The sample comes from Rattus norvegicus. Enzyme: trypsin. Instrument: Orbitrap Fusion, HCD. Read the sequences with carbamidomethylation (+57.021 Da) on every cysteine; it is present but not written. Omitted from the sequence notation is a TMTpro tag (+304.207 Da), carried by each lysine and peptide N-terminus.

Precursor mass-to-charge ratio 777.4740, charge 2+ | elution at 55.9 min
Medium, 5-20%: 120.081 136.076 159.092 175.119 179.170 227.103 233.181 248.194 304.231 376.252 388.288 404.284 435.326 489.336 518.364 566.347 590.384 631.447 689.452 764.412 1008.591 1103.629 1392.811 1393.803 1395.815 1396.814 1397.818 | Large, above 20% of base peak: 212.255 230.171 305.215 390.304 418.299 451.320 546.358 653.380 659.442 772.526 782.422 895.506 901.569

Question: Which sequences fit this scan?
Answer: LQLLESDK
Probability correct: 0.99

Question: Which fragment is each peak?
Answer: intact tag (305.215), a1 (390.304), b1 (418.299), y1 (451.320), a2 (518.364), b2 (546.358), y2 (566.347), a3 (631.447), y3 (653.380), b3 (659.442), y4-H2O (764.412), b4 (772.526), y4 (782.422), y5 (895.506), b5 (901.569), y6 (1008.591), b7 (1103.629)